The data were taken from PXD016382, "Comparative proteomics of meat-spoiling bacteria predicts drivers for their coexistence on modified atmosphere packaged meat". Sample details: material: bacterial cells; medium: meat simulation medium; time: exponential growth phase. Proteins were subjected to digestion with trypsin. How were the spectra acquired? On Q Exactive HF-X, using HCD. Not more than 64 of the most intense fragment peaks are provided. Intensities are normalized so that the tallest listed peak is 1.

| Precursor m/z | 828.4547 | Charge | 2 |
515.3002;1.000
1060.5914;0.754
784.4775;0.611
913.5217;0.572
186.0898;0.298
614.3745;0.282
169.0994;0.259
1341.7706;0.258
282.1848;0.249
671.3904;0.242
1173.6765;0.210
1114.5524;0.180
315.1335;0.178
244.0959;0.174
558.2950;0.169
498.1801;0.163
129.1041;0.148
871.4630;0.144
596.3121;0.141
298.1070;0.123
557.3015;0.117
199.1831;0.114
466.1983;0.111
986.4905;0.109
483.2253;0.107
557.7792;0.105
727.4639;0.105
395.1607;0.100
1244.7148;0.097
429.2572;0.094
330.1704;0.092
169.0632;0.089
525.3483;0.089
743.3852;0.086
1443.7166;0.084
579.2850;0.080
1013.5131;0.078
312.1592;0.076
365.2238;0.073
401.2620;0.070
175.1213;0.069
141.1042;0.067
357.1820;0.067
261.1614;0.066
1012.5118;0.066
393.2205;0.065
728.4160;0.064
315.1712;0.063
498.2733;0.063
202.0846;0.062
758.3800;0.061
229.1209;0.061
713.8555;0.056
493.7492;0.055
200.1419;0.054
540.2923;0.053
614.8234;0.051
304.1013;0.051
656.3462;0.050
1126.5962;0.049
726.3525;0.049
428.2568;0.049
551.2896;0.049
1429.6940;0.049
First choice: ANEPALFEGLVPATAR [almost certain]
PTMs: none | Chemical formula: C74H118N20O23 | Calculated monoisotopic mass: 1654.8679 Da | Precursor error: +16.3 ppm | Share of listed intensity explained: 70% | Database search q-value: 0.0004
Matched peaks: 141.1042 [internal PA-CO], 169.0632 [b2-NH3+], 169.0994 [internal PA], 175.1213 [y1+], 186.0898 [b2+], 244.0959 [internal NE], 261.1614 [internal LF], 282.1848 [internal PAL], 298.1070 [b3-NH3+], 315.1335 [b3+], 395.1607 [b4-NH3+], 429.2572 [internal PALF], 466.1983 [b5-NH3+], 483.2253 [b5+], 498.2733 [y5-NH3+], 515.3002 [y5+], 558.2950 [internal PALFE], 579.2850 [b6-NH3+], 596.3121 [b6+], 614.3745 [y6+], 671.3904 [y13++], 726.3525 [b7-NH3+], 743.3852 [b7+], 784.4775 [y8+], 913.5217 [y9+], 1060.5914 [y10+], 1173.6765 [y11+], 1244.7148 [y12+], 1341.7706 [y13+]